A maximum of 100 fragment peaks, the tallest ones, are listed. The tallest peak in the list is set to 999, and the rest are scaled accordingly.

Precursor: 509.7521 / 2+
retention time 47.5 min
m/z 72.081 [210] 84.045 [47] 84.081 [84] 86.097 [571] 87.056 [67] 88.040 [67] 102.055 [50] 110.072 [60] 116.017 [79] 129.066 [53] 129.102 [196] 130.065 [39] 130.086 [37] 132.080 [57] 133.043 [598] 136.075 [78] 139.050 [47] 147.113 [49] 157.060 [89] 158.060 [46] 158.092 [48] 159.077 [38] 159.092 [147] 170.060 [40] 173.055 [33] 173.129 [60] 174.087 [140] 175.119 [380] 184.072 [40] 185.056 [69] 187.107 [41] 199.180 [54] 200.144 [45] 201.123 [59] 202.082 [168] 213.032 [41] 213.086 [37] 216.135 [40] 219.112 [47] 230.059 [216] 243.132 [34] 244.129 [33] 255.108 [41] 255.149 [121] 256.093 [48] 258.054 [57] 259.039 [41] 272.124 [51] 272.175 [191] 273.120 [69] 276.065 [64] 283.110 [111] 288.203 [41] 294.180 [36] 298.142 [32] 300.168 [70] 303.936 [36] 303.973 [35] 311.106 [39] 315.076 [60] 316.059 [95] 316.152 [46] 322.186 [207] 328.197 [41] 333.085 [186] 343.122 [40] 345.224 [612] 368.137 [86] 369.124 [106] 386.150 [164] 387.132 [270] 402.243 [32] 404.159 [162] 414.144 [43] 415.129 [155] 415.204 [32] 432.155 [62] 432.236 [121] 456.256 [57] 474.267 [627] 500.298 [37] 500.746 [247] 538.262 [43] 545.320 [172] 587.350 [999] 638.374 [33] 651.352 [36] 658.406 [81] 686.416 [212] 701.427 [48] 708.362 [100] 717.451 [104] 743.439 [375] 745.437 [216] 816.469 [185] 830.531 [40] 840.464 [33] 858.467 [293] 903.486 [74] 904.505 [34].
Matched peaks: {"147.113": "y_1 +K", "587.350": "y_5", "294.180": "y_5^2+", "858.467": "y_8 +SPS", "432.155": "b_4", "129.102": "y_1-H2O", "130.086": "y_1-NH3", "840.464": "y_8-H2O", "230.059": "b_2-H2O", "414.144": "b_4-H2O", "133.043": "a_1", "404.159": "a_4", "500.746": "parent-H2O^2+", "272.124": "SPS internal", "84.045": "imm. Q-NH3", "84.081": "imm. K-NH3"}
Interpretation: C[Carbamidomethyl]SPSQPSKK
How sure: 80%
Could also be: none of these (confidence 20%)
Precursor neutral mass: 1017.490 Da

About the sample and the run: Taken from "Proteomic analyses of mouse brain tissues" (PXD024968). Organism(s): Mus musculus. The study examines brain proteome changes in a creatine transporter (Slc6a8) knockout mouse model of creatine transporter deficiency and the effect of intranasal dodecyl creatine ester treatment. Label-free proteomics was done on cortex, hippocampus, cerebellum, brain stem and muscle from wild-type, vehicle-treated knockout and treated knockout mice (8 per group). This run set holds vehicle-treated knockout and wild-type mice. Protease used: trypsin. The instrument was Q Exactive HF, and the fragmentation method was HCD.